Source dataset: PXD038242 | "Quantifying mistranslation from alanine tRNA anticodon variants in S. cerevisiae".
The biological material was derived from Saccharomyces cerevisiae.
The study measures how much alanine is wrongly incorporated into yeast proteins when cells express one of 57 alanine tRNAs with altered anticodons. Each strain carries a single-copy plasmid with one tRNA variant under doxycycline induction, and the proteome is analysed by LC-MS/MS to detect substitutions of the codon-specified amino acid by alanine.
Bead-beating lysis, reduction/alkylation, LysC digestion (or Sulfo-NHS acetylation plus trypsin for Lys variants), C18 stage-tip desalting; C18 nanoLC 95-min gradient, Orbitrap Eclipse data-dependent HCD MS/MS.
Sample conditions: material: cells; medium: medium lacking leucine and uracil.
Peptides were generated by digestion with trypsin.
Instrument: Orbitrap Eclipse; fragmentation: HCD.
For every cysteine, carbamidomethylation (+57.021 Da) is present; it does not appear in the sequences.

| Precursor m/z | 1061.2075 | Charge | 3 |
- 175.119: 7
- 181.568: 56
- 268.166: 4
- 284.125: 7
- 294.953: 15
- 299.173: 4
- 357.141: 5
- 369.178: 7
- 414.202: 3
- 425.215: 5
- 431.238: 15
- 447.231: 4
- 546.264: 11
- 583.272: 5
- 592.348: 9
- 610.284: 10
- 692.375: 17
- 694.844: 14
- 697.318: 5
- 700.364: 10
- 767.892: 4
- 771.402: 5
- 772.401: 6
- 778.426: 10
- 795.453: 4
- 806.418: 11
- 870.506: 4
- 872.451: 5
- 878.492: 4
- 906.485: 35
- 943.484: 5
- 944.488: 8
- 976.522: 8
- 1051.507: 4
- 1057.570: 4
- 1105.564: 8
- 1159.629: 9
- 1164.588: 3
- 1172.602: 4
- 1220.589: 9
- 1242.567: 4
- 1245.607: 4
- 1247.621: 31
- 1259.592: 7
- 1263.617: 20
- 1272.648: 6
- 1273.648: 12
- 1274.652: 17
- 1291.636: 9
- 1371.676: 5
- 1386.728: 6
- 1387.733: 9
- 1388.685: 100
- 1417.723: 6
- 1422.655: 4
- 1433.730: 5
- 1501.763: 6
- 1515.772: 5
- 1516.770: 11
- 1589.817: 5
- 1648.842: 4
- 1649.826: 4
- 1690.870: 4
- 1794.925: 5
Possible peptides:
* VLELHWQPGVDSATFIPADEK[Acetyl]NPK[Acetyl]SYR	90%
Modified residues: acetylation on K21 and acetylation on K24
Molecular formula: C145H217N37O44
Monoisotopic mass: 3180.5880 Da
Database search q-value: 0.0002
Source protein: Protein SSD1 (SSD1, P24276)
Residues: 1111-1137
Species: Saccharomyces cerevisiae
Observed mass: 3180.601 Da
Matched peaks:
- 175.119: 7 = y1
- 181.568: 56 = ?
- 268.166: 4 = int. PK[Acetyl]
- 284.125: 7 = int. PAD
- 294.953: 15 = ?
- 299.173: 4 = ?
- 357.141: 5 = ?
- 369.178: 7 = int. PGVD
- 414.202: 3 = int. EK[Acetyl]N
- 425.215: 5 = y3
- 431.238: 15 = ?
- 447.231: 4 = ?
- 546.264: 11 = ?
- 583.272: 5 = int. PADEK[Acetyl]
- 592.348: 9 = b5
- 610.284: 10 = ?
- 692.375: 17 = y5
- 694.844: 14 = y11(2+)
- 697.318: 5 = int. PADEK[Acetyl]N
- 700.364: 10 = ?
- 767.892: 4 = ?
- 771.402: 5 = ?
- 772.401: 6 = ?
- 778.426: 10 = b6
- 795.453: 4 = ?
- 806.418: 11 = y6
- 870.506: 4 = ?
- 872.451: 5 = ?
- 878.492: 4 = a7
- 906.485: 35 = b7
- 943.484: 5 = ?
- 944.488: 8 = ?
- 976.522: 8 = y7
- 1051.507: 4 = ?
- 1057.570: 4 = ?
- 1105.564: 8 = y8
- 1159.629: 9 = b10
- 1164.588: 3 = ?
- 1172.602: 4 = ?
- 1220.589: 9 = y9
- 1242.567: 4 = ?
- 1245.607: 4 = ?
- 1247.621: 31 = ?
- 1259.592: 7 = ?
- 1263.617: 20 = ?
- 1272.648: 6 = ?
- 1273.648: 12 = ?
- 1274.652: 17 = b11
- 1291.636: 9 = y10
- 1371.676: 5 = ?
- 1386.728: 6 = ?
- 1387.733: 9 = ?
- 1388.685: 100 = y11
- 1417.723: 6 = ?
- 1422.655: 4 = ?
- 1433.730: 5 = ?
- 1501.763: 6 = y12
- 1515.772: 5 = b14-H2O
- 1516.770: 11 = ?
- 1589.817: 5 = ?
- 1648.842: 4 = y13
- 1649.826: 4 = ?
- 1690.870: 4 = ?
- 1794.925: 5 = ?